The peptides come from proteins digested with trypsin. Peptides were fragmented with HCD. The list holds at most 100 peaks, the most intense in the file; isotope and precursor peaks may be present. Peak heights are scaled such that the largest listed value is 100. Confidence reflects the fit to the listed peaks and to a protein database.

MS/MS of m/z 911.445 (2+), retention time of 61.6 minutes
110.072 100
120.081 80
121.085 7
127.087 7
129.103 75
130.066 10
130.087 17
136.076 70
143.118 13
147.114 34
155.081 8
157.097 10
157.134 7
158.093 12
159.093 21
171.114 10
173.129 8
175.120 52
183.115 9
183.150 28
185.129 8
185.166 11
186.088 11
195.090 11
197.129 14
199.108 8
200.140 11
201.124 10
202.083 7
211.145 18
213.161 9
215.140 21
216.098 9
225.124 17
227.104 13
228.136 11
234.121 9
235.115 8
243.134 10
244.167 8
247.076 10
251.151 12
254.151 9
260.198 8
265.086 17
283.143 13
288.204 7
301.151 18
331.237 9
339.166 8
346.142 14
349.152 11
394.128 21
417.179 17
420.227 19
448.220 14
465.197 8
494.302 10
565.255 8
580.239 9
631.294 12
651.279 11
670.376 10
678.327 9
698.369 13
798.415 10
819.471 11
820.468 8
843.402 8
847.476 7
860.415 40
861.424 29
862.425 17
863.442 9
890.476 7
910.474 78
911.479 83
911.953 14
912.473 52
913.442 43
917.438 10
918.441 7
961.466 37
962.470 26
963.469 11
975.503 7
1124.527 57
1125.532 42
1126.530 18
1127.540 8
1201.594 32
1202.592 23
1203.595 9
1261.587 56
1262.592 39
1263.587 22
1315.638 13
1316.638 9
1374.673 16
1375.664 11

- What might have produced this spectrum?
  VSNFLHYTPFMYFR (prob. 99%)

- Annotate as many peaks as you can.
  110.072 H immonium | 120.081 F immonium | 136.076 Y immonium | 1124.527 y8 | 1261.587 y9 | 175.120 y1 | 1125.532 y8 13C | 860.415 y6 | 1262.592 y9 13C | 961.466 y7 | 861.424 y6 13C | 962.470 y7 13C | 1263.587 y9 13C2 | 420.227 a4 | 1126.530 y8 13C2 | 301.151 b3 | 862.425 y6 13C2 | 1374.673 y10 | 448.220 b4 | 698.369 b6 | 283.143 b3-18 | 158.093 y1-17 | 631.294 y9^2 | 349.152 internal SNF | 963.469 y7 13C2 | 1127.540 y8 13C3 | 121.085 F immonium 13C

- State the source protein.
  5'-nucleotidase (CFC21_046873, A0A9R1FXS8), residues 608 to 621; the same sequence is also encoded elsewhere (other genes: 3).

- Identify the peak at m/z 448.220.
  The ion observed at m/z 448.220 is b4. It represents the first 4 residues (VSNF), charge 1+.

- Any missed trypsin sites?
  No, none.